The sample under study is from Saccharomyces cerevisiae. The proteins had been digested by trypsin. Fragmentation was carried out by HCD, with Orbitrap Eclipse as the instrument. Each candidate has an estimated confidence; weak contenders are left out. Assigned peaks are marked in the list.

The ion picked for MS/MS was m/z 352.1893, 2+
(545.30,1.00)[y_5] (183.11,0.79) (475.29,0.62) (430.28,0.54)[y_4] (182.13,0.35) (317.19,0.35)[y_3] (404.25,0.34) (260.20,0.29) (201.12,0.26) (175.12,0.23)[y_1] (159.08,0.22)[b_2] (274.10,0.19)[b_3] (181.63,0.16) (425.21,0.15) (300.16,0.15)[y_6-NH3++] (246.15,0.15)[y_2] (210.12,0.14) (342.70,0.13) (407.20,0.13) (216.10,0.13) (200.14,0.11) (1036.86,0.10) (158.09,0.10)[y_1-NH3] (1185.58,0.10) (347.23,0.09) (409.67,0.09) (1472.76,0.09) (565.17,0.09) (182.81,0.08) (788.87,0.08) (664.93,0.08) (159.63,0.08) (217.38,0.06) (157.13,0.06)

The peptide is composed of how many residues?
The peptide is 7 residues long.

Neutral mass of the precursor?
The expression (m/z − 1.00728) × 2 evaluates to 702.364 Da.

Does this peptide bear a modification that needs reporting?
No, none to report.

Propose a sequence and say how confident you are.
SADLAAR, probability 0.99

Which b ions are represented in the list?
b2 and b3.

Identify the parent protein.
Citrate synthase, mitochondrial (CIT1, P00890), residues 150 to 156.

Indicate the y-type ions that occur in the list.
y1, y2, y3, y4 and y5.